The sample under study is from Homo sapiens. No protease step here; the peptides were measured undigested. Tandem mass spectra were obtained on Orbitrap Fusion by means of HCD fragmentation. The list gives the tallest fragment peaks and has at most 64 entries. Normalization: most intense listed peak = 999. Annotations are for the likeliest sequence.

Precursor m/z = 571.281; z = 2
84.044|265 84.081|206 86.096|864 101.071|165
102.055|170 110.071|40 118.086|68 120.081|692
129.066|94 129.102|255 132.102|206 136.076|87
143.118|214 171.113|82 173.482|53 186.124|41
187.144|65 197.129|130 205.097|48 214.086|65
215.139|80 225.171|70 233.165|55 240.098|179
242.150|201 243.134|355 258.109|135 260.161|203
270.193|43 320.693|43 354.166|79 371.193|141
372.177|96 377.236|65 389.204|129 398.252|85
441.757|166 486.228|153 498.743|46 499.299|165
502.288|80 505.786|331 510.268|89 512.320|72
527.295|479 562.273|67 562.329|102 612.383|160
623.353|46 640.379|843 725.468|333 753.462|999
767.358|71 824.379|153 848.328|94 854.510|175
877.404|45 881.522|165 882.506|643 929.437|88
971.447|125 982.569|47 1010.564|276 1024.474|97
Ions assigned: 118.086 [y1 +V] | 767.358 [y7] | 824.379 [y8 +G] | 971.447 [y9 +F] | 486.228 [y9++] | 171.113 [b2 +GI] | 877.404 [b9] | 1024.474 [b10 +F] | 143.118 [a2] | 562.273 [parent-H2O++] | 84.081 [imm(K-NH3)] | 86.096 [imm(L/I)] | 120.081 [imm(F)]
Best match: GIFGSDGKDFV
Probability: 99%
Mods: none | Calculated mass: 1140.5451 Da | Bonds covered: 5 of 10 | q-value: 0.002 | Neutral mass: 1140.547 Da
Likely co-fragmented peptide: RLLEQLQEI (2+), giving 132.102 [y1] | 270.193 [b2] | 389.204 [y3] | 502.288 [y4] | 512.320 [b4] | 640.379 [b5] | 753.462 [b6] | 881.522 [b7] | 1010.564 [b8]